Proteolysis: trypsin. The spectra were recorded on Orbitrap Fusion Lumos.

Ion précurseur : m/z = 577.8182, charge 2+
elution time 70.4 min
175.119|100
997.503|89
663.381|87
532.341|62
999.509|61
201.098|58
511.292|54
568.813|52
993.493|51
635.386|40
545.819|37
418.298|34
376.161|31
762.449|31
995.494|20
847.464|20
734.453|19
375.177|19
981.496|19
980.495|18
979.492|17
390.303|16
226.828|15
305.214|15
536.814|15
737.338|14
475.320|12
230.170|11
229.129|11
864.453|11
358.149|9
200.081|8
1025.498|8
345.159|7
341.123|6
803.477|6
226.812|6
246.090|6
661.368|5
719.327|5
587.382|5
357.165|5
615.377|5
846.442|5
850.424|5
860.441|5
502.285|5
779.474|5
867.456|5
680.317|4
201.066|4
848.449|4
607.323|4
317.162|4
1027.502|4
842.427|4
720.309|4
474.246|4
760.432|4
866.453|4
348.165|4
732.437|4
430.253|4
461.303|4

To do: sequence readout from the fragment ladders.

From precursor m/z 577.8182 and charge 2+, the neutral mass comes to 1153.622 Da.

We read the y series from the C-terminus, starting from water plus a proton (19.018):
y1 175.119: +156.101 = R
y? 680.317: +505.198 = an unread stretch
y? 737.338: +57.021 = G
Step from the last y ion to MH+: 417.29 = L/I with the terminal +304.21

b ladder, read from the N-terminal end, beginning with a proton (1.007):
b1 418.298: +417.291 = L/I with the terminal +304.21
b2 475.320: +57.022 = G
b3 532.341: +57.021 = G
b4 663.381: +131.040 = M
b5 762.449: +99.068 = V
Subtracting water and the last b ion from MH+: 374.17 = an unread stretch

Across the two ladders, b 762.449 to the complement of y 175.119: 218.07 = tentatively A + M(+15.99), or M + S, order unknown

So far the sequence reads [TMTpro]-LGGMV[218.07]R, with masses in place of the unread parts. Each L may be isoleucine.

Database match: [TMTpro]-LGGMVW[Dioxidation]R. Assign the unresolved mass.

218.07: W[Dioxidation], 218.069 by calculation
Its calculated mass is 1153.624 Da, and the precursor gives 1153.622.

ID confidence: 0.90
Assigned peaks: 175.119 y1; 680.317 y5; 737.338 y6; 418.298 b1; 475.320 b2; 532.341 b3; 663.381 b4; 762.449 b5; 375.177 y2-H2O; 376.161 y2-NH3; 474.246 y3-H2O; 720.309 y6-NH3; 390.303 a1; 635.386 a4; 734.453 a5; 568.813 p-H2O++; 246.090 internal-GGM; 345.159 internal-GGMV; 305.214 cleaved tag